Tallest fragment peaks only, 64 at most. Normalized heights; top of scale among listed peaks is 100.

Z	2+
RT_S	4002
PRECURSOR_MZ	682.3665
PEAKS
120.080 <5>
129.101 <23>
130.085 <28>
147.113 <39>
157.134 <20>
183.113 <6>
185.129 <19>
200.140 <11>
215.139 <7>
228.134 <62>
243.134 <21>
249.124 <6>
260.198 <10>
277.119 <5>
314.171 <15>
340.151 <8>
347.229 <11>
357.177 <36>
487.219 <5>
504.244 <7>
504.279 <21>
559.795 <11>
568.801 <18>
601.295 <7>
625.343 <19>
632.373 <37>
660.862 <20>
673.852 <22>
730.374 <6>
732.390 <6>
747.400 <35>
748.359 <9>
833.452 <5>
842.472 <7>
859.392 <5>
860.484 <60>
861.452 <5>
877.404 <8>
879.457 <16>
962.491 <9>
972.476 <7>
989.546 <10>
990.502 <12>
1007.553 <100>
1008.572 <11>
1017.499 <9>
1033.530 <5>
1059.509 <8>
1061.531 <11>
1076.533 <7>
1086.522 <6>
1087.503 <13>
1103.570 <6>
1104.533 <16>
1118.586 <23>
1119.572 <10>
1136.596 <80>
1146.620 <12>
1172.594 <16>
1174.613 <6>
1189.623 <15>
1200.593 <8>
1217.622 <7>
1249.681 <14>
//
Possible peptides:
1) [Carbamyl]-ALEFLDRESIK (firm)
Modified residues: carbamylation on the N-terminus
Formula: C60H98N16O20
Precursor error: +3.0 ppm
Peak annotations: y(1) = 147.11, y(2) = 260.20, y(3) = 347.23, y(5) = 632.37, y(6) = 747.40, y(7) = 860.48, y(8) = 1007.55, y(8)^2+ = 504.28, y(9) = 1136.60, y(9)^2+ = 568.80, y(10) = 1249.68, y(10)^2+ = 625.34, b(2) = 228.13, b(3) = 357.18, b(4) = 504.24, b(8) = 1017.50, b(9) = 1104.53, b(10) = 1217.62, y(1)-H2O = 129.10, y(1)-NH3 = 130.09, y(6)-NH3 = 730.37, y(7)-H2O = 842.47, y(8)-H2O = 989.55, y(9)-H2O = 1118.59, y(9)-NH3 = 1119.57, y(9)-H2O^2+ = 559.80, b(9)-H2O = 1086.52, b(9)-NH3 = 1087.50, b(10)-NH3 = 1200.59, a(2) = 200.14, a(9) = 1076.53, a(10) = 1189.62, p-NH3^2+ = 673.85, int(LE-CO) = 215.14, int(LE) = 243.13, int(EF-CO) = 249.12, int(EF) = 277.12, imm. F = 120.08

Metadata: The sample was prepared from Homo sapiens. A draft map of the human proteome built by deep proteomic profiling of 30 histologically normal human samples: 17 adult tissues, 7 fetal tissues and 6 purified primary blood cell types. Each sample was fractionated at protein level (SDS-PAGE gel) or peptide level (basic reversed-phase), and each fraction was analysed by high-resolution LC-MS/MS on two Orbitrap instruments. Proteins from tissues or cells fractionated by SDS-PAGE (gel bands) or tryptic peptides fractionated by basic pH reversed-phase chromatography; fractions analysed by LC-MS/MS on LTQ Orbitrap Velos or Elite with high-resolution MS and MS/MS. The sample: clinical group: histologically normal; time: adult; material: natural killer cells; extract: basic reversed-phase peptide fractionation; method: basic reversed-phase fractionation, LTQ Orbitrap Elite; fraction: 07. How were the ions fragmented? By HCD.